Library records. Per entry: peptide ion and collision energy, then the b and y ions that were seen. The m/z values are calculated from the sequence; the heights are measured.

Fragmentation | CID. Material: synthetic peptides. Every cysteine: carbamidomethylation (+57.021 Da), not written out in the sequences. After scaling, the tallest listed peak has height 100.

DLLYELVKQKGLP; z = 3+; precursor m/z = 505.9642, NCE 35
644.3690   100 <b11(2+)>, 644.3872   100 <y11(2+)>, 587.8452   44 <y10(2+)>,
229.1183   16 <b2>, 229.1547   16 <y2>, 342.2024   5 <b3>,
700.9110   4 <b12(2+)>, 700.9292   4 <y12(2+)>, 441.7922   1 <y8(2+)>,
385.2502   1 <y7(2+)>, 542.3297   1 <y5>, 335.7159   1 <y6(2+)>,
846.4608   1 <b7>, 634.3083   1 <b5>, 670.4246   1 <y6>,
615.8583   1 <b10(2+)>, 414.2711   1 <y4>, 747.3923   1 <b6>,
551.8108   1 <b9(2+)>, 769.4930   1 <y7>, 286.1761   1 <y3>,
882.5771   1 <y8>, 506.3135   1 <y9(2+)>, 1174.6830   1 <y10>,
1102.6143   1 <b9>

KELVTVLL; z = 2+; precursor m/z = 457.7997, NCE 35
783.4974   100 <b7>, 392.2524   87 <b7(2+)>, 670.4134   65 <b6>,
245.1860   32 <y2>, 470.2973   32 <b4>, 445.3021   28 <y4>,
571.3450   10 <b5>, 344.2544   7 <y3>, 132.1019   6 <y1>,
371.2289   4 <b3>, 335.7103   4 <b6(2+)>, 544.3705   3 <y5>,
258.1448   2 <b2>, 657.4545   1 <y6>, 786.4971   1 <y7>,
286.1761   1 <b5(2+)>

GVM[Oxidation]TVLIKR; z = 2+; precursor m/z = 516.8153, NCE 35
438.7704   100 <y7(2+)>, 529.3820   61 <y4>, 729.4981   35 <y6>,
429.7595   24 <b8(2+)>, 416.2980   21 <y3>, 628.4504   19 <y5>,
730.4167   18 <b7>, 303.2139   15 <y2>, 876.5335   14 <y7>,
175.1190   12 <y1>, 304.1326   10 <b3>, 488.3046   7 <y8(2+)>,
504.2487   7 <b5>, 617.3327   6 <b6>, 405.1802   5 <b4>,
858.5117   4 <b8>, 157.0972   3 <b2>, 365.2527   2 <y6(2+)>,
265.1947   1 <y4(2+)>, 975.6019   1 <y8>

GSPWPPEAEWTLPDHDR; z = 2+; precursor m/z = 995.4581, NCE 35
781.8654   100 <y13(2+)>, 923.4314   20 <y15(2+)>, 1562.7234   18 <y13>,
639.2845   15 <y5>, 1563.7114   14 <b14>, 1351.6317   6 <b12>,
427.2048   6 <y3>, 1239.5753   5 <y10>, 1465.6707   5 <y12>,
1039.4956   5 <y8>, 752.3686   4 <y6>, 853.4163   4 <y7>,
1137.5000   3 <b10>, 1168.5382   3 <y9>, 428.1928   2 <b4>,
733.3389   2 <y12(2+)>, 966.9474   2 <y16(2+)>, 951.4207   2 <b9>,
874.9050   1 <y14(2+)>, 1238.5476   1 <b11>, 525.2456   1 <b5>,
751.3409   1 <b7>, 1815.7972   1 <b16>, 822.3781   1 <b8>,
1748.8027   1 <y14>, 1368.6179   1 <y11>, 622.2984   1 <b6>,
684.8126   1 <y11(2+)>, 542.2318   1 <y4>, 1448.6844   1 <b13>,
1700.7704   1 <b15>, 850.8888   1 <b15(2+)>, 908.4023   1 <b16(2+)>,
520.2514   1 <y8(2+)>, 290.1459   1 <y2>, 620.2913   1 <y10(2+)>,
1845.8555   1 <y15>, 584.7727   1 <y9(2+)>

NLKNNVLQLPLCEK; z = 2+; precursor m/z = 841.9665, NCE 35
646.3229   100 <y5>, 1000.5496   51 <y8>, 1037.6102   41 <b9>,
759.4069   36 <y6>, 1327.7039   34 <y11>, 728.4030   34 <y12(2+)>,
887.4655   17 <y7>, 1213.6609   16 <y10>, 796.4676   15 <b7>,
683.3835   13 <b6>, 924.5261   13 <b8>, 784.9451   12 <y13(2+)>,
1099.6180   10 <y9>, 436.1860   9 <y3>, 1247.7471   6 <b11>,
768.9138   4 <b13(2+)>, 470.2722   4 <b4>, 549.2701   4 <y4>,
1455.7988   3 <y12>, 1407.7777   3 <b12>, 1536.8203   3 <b13>,
584.3151   3 <b5>, 356.2292   2 <b3>, 550.3126   2 <y9(2+)>,
664.3556   2 <y11(2+)>, 704.3925   1 <b12(2+)>, 276.1554   1 <y2>,
1134.6630   1 <b10>, 607.3341   1 <y10(2+)>, 519.3087   1 <b9(2+)>,
462.7667   1 <b8(2+)>, 444.2364   1 <y7(2+)>, 624.3771   1 <b11(2+)>,
1568.8829   1 <y13>

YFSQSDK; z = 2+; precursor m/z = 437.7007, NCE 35
564.2624   100 <y5>, 311.1390   29 <b2>, 711.3308   10 <y6>,
349.1718   2 <y3>, 477.2303   2 <y4>, 398.1711   2 <b3>,
728.2886   1 <b6>, 262.1397   1 <y2>, 526.2296   1 <b4>,
356.1690   1 <y6(2+)>, 282.6348   1 <y5(2+)>, 147.1128   1 <y1>,
613.2617   1 <b5>, 239.1188   1 <y4(2+)>

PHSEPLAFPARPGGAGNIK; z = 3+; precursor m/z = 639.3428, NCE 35
841.4547   100 <y17(2+)>, 733.4174   45 <y15(2+)>, 235.1190   29 <b2>,
451.1936   5 <b4>, 828.9157   5 <b17(2+)>, 885.4577   5 <b18(2+)>,
628.3489   5 <y13(2+)>, 519.2961   4 <y11(2+)>, 592.8304   4 <y12(2+)>,
1037.5851   4 <y11>, 602.3171   3 <b11(2+)>, 909.9841   3 <y18(2+)>,
713.3940   3 <y8>, 260.1969   2 <y2>, 879.4359   2 <b8>,
732.3675   2 <b7>, 1184.6534   1 <y12>, 322.1510   1 <b3>,
771.8942   1 <b16(2+)>, 524.2665   1 <b10(2+)>, 357.2007   1 <y8(2+)>,
431.2613   1 <y4>, 559.3198   1 <y6>, 869.4952   1 <y9>,
440.2216   1 <b8(2+)>, 435.2512   1 <y9(2+)>, 940.5323   1 <y10>,
679.3542   1 <b13(2+)>, 616.3413   1 <y7>, 374.2398   1 <y3>,
743.3835   1 <b15(2+)>, 470.7698   1 <y10(2+)>, 308.6743   1 <y7(2+)>,
548.2463   1 <b5>, 1255.6906   1 <y13>, 1368.7747   1 <y14>,
502.2984   1 <y5>, 650.8435   1 <b12(2+)>, 226.1004   1 <b4(2+)>,
216.1343   1 <y4(2+)>, 280.1635   1 <y6(2+)>, 1465.8274   1 <y15>,
331.1689   1 <b6(2+)>

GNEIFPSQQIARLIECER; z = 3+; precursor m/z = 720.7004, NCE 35
873.9514   100 <y14(2+)>, 800.4172   77 <y13(2+)>, 930.4935   28 <y15(2+)>,
995.0148   10 <y16(2+)>, 561.2667   8 <b5>, 414.1983   8 <b4>,
301.1143   5 <b3>, 706.3188   4 <y5>, 593.2348   4 <y4>,
784.4332   3 <b14(2+)>, 658.3195   3 <b6>, 671.3491   2 <b12(2+)>,
751.8908   2 <y12(2+)>, 523.7742   2 <y8(2+)>, 819.4029   1 <y6>,
644.3455   1 <y10(2+)>, 464.1922   1 <y3>, 928.9698   1 <b16(2+)>,
848.9545   1 <b15(2+)>, 488.2556   1 <y7(2+)>, 727.8912   1 <b13(2+)>,
993.4911   1 <b17(2+)>, 745.3515   1 <b7>, 1046.5411   1 <y8>,
1185.5898   1 <b11>, 304.1616   1 <y2>, 1001.4687   1 <b9>,
410.2051   1 <y6(2+)>, 1114.5527   1 <b10>, 297.1210   1 <y4(2+)>,
1341.6909   1 <b12>, 1159.6252   1 <y9>

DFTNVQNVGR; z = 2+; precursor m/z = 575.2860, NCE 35
445.2518   100 <y4>, 444.2383   82 <y8(2+)>, 786.4217   67 <y7>,
672.3787   65 <y6>, 887.4694   60 <y8>, 232.1404   56 <y2>,
918.4316   47 <b8>, 705.3203   34 <b6>, 364.1503   31 <b3>,
478.1932   28 <b4>, 331.2088   26 <y3>, 263.1026   26 <b2>,
975.4531   16 <b9>, 819.3632   14 <b7>, 175.1190   12 <y1>,
517.7725   9 <y9(2+)>, 393.7145   7 <y7(2+)>, 336.6930   2 <y6(2+)>,
287.1588   1 <y5(2+)>, 577.2617   1 <b5>, 573.3104   1 <y5>

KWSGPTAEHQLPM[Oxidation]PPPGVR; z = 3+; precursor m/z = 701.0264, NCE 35
866.4553   100 <y8>, 986.9885   91 <y18(2+)>, 622.3671   84 <y6>,
618.3120   70 <b11(2+)>, 893.9489   65 <y17(2+)>, 561.7700   50 <b10(2+)>,
433.7313   47 <y8(2+)>, 1235.6167   38 <b11>, 740.3561   27 <b13(2+)>,
657.3355   20 <b6>, 850.4329   17 <y16(2+)>, 994.4741   16 <b9>,
979.5394   14 <y9>, 821.9221   11 <y15(2+)>, 666.8384   10 <b12(2+)>,
1107.5979   10 <y10>, 490.2733   10 <y9(2+)>, 1122.5327   8 <b10>,
857.4152   7 <b8>, 497.7407   7 <b9(2+)>, 554.3026   7 <y10(2+)>,
769.4025   7 <y7>, 525.3143   6 <y5>, 963.9802   6 <b18(2+)>,
311.6872   5 <y6(2+)>, 687.3533   5 <y12(2+)>, 728.3726   4 <b7>,
773.3958   4 <y14(2+)>, 428.2616   4 <y4>, 722.8719   3 <y13(2+)>,
837.4089   3 <b15(2+)>, 788.8824   3 <b14(2+)>, 402.2136   3 <b3>,
459.2350   3 <b4>, 556.2878   3 <b5>, 914.4460   2 <b17(2+)>,
315.1815   2 <b2>, 385.2049   1 <y7(2+)>, 1244.6569   1 <y11>,
429.2112   1 <b8(2+)>, 263.1608   1 <y5(2+)>, 1479.7050   1 <b13>,
331.2088   1 <y3>, 329.1714   1 <b6(2+)>, 274.1874   1 <y2>,
1373.6995   1 <y12>, 1444.7366   1 <y13>, 230.1212   1 <b4(2+)>,
1332.6696   1 <b12>, 1545.7842   1 <y14>

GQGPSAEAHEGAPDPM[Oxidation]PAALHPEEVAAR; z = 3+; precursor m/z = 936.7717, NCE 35
1304.5502   100 <b14>, 752.8824   84 <y14(2+)>, 771.3995   69 <y7>,
1092.4705   50 <b12>, 1092.5796   50 <y10>, 908.4584   46 <y8>,
1260.6696   37 <y12>, 1019.4578   32 <b21(2+)>, 987.4729   27 <y19(2+)>,
1021.4333   22 <b11>, 1021.5425   22 <y9>, 858.8677   21 <b18(2+)>,
858.9223   21 <y16(2+)>, 1056.0023   17 <y20(2+)>, 964.4119   16 <b10>,
1091.5209   14 <y21(2+)>, 894.3863   13 <b19(2+)>, 894.4409   13 <y17(2+)>,
835.3693   11 <b9>, 922.9516   11 <y18(2+)>, 1548.6383   9 <b16>,
774.8228   9 <b16(2+)>, 1156.0422   8 <y22(2+)>, 1504.7577   6 <y14>,
454.7329   5 <y8(2+)>, 1312.1139   5 <y26(2+)>, 1197.0267   4 <b24(2+)>,
416.2616   4 <y4>, 1163.6167   4 <y11>, 1317.5981   4 <b27(2+)>,
545.3042   4 <y5>, 1132.5055   3 <b23(2+)>, 810.3959   3 <y15(2+)>,
627.2733   3 <b7>, 674.3468   3 <y6>, 1283.6031   2 <y25(2+)>,
704.3561   2 <y13(2+)>, 1246.5610   2 <b25(2+)>, 546.7389   2 <b12(2+)>,
1191.5608   2 <y23(2+)>, 698.3104   2 <b8>, 1716.7283   2 <b18>,
1716.8374   2 <y16>, 1900.8494   2 <b20>, 595.2653   1 <b13(2+)>,
1189.5232   1 <b13>, 511.2203   1 <b11(2+)>, 511.2749   1 <y9(2+)>,
823.3492   1 <b17(2+)>, 701.3051   1 <b15(2+)>, 317.1932   1 <y3>,
582.3120   1 <y11(2+)>, 498.2307   1 <b6>, 1067.9841   1 <b22(2+)>,
1235.0768   1 <y24(2+)>, 386.2034   1 <y7(2+)>, 1787.7654   1 <b19>,
1787.8745   1 <y17>, 340.1616   1 <b4>, 427.1936   1 <b5>,
1407.7050   1 <y13>, 1401.6029   1 <b15>, 273.1557   1 <y5(2+)>,
1973.9386   1 <y19>, 418.1883   1 <b9(2+)>, 1619.7847   1 <y15>,
1645.6912   1 <b17>, 1844.8960   1 <y18>